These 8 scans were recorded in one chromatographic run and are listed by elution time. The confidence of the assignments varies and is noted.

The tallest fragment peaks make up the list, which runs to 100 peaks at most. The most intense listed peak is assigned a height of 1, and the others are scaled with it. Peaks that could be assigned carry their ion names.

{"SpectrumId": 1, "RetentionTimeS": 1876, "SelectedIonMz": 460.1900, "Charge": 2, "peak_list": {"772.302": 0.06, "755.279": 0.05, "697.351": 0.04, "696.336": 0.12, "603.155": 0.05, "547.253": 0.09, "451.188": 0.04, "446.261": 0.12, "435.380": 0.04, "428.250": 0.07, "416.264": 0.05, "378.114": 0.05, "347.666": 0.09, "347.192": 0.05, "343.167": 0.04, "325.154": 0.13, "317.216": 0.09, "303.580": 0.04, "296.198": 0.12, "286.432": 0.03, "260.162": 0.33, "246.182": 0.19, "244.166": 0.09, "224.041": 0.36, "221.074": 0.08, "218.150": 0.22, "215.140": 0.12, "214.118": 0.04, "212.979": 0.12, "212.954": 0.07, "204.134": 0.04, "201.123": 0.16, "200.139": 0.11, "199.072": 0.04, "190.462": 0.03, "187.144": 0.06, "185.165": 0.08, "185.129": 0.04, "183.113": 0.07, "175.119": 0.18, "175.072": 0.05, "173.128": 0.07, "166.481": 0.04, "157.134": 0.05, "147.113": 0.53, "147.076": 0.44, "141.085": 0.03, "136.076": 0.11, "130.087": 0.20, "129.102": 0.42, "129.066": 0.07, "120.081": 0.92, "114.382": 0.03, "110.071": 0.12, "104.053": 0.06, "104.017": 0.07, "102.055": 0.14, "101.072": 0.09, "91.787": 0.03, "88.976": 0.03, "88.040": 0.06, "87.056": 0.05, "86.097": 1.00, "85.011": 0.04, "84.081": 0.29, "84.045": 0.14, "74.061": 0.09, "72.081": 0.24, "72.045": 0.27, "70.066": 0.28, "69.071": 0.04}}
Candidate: no reliable match

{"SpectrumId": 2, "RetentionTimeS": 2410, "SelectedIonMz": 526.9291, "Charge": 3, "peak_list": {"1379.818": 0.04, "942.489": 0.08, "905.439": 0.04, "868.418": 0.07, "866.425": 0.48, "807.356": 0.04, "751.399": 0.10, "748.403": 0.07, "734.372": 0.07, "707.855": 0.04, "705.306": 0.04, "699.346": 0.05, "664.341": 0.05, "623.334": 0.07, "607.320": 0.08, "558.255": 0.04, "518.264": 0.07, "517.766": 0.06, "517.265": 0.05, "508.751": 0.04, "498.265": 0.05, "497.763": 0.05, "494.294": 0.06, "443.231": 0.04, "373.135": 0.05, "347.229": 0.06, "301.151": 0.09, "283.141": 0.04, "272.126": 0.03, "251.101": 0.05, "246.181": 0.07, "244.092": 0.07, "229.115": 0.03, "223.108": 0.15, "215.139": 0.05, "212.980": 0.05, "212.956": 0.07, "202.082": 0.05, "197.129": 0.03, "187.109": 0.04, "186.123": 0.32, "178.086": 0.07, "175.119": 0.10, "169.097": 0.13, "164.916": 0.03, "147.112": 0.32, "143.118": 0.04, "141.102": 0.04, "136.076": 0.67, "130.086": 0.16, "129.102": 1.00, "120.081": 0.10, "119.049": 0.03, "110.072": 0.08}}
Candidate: none found

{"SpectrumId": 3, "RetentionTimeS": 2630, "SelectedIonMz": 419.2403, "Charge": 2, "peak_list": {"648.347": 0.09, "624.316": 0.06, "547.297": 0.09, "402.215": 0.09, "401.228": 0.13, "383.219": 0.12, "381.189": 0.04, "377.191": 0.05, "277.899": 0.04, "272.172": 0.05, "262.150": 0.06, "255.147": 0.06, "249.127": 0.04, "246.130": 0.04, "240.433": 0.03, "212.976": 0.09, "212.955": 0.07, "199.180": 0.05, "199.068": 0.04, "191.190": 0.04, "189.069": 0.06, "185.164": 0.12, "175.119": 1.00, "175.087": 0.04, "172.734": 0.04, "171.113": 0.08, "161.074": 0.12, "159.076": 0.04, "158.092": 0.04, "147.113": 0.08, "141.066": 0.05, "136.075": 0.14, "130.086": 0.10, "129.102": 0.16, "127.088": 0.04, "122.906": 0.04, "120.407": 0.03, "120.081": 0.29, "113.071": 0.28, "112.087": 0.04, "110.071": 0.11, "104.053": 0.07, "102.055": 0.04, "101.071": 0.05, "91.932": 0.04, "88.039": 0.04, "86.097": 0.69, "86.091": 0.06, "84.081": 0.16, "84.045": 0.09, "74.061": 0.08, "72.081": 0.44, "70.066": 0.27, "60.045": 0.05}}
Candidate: unknown

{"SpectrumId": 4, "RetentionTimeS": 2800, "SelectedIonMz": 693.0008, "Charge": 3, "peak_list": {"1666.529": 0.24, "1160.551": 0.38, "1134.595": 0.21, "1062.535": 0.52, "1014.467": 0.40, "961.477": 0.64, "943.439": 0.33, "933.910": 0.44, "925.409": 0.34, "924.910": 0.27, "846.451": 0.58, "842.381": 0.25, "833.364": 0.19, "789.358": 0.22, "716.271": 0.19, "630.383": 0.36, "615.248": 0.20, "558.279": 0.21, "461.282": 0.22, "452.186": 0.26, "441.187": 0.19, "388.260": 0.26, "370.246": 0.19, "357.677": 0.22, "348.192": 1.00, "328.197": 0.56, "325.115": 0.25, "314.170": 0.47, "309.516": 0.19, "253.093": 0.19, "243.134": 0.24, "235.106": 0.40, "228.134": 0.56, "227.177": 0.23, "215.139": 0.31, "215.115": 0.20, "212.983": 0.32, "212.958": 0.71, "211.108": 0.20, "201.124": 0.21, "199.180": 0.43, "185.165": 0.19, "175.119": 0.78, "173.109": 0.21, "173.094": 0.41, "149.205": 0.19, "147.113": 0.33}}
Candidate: no peptide assigned

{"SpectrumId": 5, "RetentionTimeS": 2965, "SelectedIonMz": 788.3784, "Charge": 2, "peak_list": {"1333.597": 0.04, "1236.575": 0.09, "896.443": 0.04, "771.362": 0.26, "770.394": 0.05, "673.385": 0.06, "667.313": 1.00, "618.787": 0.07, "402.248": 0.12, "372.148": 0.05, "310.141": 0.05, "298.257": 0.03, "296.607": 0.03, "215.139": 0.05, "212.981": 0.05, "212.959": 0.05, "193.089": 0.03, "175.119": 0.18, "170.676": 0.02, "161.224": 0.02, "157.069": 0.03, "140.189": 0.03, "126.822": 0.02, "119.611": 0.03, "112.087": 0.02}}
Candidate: unidentified

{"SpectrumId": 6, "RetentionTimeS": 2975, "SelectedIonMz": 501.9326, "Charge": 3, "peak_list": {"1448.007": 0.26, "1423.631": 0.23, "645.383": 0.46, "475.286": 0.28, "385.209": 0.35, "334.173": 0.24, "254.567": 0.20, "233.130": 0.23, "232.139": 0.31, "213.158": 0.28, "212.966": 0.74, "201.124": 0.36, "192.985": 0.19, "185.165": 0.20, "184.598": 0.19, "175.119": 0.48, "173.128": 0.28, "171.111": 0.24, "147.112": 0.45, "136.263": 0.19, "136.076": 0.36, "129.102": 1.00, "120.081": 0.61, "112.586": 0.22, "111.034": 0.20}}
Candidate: no peptide assigned

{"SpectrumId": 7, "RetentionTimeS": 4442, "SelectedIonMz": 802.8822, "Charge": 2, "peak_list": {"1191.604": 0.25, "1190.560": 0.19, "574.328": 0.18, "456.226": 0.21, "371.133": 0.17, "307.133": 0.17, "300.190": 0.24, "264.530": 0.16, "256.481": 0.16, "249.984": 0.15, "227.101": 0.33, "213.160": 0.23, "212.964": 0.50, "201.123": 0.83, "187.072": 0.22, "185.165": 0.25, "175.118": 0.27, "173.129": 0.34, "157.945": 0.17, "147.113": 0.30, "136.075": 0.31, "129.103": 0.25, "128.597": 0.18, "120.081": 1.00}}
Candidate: no confident match

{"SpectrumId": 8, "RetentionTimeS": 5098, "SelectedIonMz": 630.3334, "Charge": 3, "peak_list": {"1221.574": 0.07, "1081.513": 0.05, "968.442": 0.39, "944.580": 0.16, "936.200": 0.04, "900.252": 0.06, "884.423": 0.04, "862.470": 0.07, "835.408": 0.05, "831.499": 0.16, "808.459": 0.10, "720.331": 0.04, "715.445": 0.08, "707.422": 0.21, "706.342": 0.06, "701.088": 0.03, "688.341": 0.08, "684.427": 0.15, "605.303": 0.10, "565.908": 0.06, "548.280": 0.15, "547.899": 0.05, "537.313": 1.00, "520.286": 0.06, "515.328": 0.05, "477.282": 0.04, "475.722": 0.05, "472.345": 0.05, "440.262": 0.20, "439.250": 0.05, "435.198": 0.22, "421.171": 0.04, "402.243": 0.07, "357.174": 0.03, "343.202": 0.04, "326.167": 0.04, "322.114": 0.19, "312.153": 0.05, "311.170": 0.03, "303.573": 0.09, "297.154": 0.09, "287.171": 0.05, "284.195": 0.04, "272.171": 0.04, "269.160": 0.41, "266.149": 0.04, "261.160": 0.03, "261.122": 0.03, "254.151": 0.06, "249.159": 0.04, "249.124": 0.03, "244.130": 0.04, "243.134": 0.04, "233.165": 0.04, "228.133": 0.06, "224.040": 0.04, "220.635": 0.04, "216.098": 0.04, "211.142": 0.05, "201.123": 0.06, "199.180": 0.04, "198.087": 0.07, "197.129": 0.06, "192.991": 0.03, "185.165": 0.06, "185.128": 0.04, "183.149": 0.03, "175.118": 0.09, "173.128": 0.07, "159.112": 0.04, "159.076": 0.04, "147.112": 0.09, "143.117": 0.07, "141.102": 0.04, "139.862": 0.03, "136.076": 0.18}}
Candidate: no reliable match

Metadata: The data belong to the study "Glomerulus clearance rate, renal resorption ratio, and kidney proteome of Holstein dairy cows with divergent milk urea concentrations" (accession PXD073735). The specimen is from Bos taurus. Recorded for this sample: strain: German Holstein; material: kidney cortex and medulla; medium: total mixed ration, 15% crude protein. The digestion used trypsin. Analysis was carried out on Q Exactive HF.